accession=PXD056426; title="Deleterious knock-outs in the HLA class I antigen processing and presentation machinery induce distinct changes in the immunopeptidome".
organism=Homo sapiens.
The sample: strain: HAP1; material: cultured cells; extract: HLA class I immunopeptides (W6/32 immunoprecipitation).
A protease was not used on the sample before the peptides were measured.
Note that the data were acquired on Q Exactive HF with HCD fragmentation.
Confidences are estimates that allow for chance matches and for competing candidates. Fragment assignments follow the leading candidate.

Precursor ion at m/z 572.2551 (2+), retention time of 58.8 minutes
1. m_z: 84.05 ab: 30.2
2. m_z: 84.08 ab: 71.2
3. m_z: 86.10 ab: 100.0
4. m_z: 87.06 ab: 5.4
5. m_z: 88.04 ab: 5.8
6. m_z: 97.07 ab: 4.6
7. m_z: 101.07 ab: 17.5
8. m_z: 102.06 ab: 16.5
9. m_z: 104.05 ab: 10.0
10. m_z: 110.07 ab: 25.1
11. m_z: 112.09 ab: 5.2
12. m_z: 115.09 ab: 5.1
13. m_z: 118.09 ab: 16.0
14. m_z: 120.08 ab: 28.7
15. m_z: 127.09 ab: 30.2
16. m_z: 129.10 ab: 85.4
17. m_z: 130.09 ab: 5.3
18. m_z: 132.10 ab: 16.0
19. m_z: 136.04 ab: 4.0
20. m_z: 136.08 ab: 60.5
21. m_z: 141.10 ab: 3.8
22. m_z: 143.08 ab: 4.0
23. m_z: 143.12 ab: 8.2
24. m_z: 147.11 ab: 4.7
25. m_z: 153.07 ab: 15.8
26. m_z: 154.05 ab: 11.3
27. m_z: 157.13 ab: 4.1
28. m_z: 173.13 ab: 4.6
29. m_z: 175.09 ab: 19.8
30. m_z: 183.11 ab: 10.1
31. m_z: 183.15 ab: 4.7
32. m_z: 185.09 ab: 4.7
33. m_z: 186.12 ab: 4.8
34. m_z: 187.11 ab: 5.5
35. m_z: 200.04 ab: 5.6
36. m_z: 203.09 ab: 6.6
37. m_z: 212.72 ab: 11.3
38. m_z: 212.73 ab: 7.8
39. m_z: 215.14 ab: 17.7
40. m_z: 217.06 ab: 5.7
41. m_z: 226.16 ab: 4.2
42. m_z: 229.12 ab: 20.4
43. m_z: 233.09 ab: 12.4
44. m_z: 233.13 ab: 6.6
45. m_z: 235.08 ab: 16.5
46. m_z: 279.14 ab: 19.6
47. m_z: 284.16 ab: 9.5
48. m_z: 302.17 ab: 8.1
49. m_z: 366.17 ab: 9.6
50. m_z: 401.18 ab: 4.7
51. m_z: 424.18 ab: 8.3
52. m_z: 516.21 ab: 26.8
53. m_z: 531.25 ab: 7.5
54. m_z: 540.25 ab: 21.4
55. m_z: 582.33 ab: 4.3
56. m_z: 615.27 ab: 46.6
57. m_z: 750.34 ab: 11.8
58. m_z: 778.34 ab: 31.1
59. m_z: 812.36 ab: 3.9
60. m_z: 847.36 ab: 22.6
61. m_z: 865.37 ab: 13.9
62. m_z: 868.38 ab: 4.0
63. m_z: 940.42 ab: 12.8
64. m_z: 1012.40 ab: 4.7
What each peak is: 132.10 y(1)+, 279.14 y(2)+, 366.17 y(3)+, 401.18 b(3)+, 516.21 b(4)+, 615.27 b(5)+, 778.34 b(6)+, 865.37 b(7)+, 1012.40 b(8)+, 215.14 y(2)-CH4SO+, 302.17 y(3)-CH4SO+, 847.36 b(7)-H2O+, 424.18 b(7)-H2O++, 750.34 a(6)+, 540.25 prec-CH4SO++, 84.05 immonium E-H2O, 86.10 immonium L/I, 88.04 immonium D, 102.06 immonium E, 104.05 immonium M, 112.09 immonium R-NH3, 136.08 immonium Y
Peptide call: REDDVYSM[Oxidation]L (confidence 0.99)
Molecular formula: C47H74N12O19S
Theoretical neutral mass: 1142.4914 Da
Intensity explained: 47%
Cleavages seen: 6 of 8
Protein match: CTD small phosphatase-like protein (CTDSPL, O15194)
Organism: Homo sapiens
Neutral mass: 1142.496 Da